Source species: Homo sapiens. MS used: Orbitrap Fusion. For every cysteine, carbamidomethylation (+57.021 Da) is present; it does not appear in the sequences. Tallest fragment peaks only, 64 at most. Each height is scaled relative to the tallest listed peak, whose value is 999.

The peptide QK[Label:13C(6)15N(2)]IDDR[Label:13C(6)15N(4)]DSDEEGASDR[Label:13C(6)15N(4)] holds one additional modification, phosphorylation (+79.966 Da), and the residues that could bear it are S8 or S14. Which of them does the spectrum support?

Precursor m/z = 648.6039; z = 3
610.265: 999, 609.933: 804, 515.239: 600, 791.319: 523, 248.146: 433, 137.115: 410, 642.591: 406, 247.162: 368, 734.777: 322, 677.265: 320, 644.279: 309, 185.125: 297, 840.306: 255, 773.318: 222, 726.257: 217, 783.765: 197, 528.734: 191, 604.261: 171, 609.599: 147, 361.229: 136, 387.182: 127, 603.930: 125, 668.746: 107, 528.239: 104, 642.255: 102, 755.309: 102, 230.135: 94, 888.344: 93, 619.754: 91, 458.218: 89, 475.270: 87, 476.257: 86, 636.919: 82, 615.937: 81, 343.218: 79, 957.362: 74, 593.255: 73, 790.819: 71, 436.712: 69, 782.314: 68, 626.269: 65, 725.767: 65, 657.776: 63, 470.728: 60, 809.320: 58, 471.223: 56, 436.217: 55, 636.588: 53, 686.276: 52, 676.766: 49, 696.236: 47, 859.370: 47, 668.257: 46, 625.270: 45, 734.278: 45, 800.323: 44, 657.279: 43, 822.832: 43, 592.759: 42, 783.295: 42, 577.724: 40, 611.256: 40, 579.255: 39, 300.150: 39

Site = S8; peptide = QK[Label:13C(6)15N(2)]IDDR[Label:13C(6)15N(4)]DS[Phospho]DEEGASDR[Label:13C(6)15N(4)]. Looking at y5 at 515.239, y6 at 644.279 and y7 at 773.318, the match is with S8, not with S14.

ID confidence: very strong, 99%
Peak annotations: y1 at 185.125, b2-H2O at 247.162, b2-NH3 at 248.146, y2 at 300.150, b3-NH3 at 361.229, y3 at 387.182, b7-H2O^2 at 436.217, b7-NH3^2 at 436.712, y4 at 458.218, b4-H2O at 475.270, b4-NH3 at 476.257, y5 at 515.239, b9-NH3^2 at 577.724, precursor-H3PO4^3 at 615.937, y11-H3PO4^2 at 619.754, y6-H2O at 626.269, precursor-H2O^3 at 642.591, y6 at 644.279, y11^2 at 668.746, y12-H3PO4^2 at 677.265, y12^2 at 726.257, b12-H2O^2 at 734.777, y7-H2O at 755.309, y7 at 773.318, y13^2 at 783.765, y14-H3PO4^2 at 791.319, b14^2 at 822.832, y14^2 at 840.306, y15-H3PO4^2 at 859.370, y8 at 888.344, y9-H3PO4 at 957.362